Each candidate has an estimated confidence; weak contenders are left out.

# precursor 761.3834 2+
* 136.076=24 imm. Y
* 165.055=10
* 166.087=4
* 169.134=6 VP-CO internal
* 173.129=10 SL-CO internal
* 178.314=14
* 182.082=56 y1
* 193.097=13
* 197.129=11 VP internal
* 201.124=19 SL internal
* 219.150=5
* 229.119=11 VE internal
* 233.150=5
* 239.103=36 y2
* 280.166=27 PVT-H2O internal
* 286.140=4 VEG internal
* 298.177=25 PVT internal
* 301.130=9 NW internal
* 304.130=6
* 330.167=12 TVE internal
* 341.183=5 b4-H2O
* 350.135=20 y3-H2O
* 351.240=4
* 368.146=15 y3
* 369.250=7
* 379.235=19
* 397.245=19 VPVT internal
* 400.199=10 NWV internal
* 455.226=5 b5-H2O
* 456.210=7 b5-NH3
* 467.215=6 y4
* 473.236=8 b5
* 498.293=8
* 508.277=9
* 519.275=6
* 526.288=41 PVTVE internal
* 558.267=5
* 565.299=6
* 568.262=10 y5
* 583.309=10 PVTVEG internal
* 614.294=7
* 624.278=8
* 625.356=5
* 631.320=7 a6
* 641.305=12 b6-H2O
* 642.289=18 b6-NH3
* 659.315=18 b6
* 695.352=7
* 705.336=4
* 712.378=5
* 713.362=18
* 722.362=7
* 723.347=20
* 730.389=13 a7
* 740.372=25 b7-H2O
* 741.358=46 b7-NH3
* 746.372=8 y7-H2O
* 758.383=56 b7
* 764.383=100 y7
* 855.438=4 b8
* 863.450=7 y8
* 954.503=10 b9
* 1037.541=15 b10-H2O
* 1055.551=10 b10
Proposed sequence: TGSLNWVPVTVEGY (secure)
Mods: none
Error: +0.7 ppm
Matched intensity: 79%
Bond coverage: 9 of 13
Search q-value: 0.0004

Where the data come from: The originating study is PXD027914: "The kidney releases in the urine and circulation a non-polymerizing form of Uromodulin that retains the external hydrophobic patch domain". The sample comes from Homo sapiens. Experimental condition: method: Orbitrap Fusion Lumos, chymotrypsin digest, EThcD. Digested with chymotrypsin. Fragmented using HCD.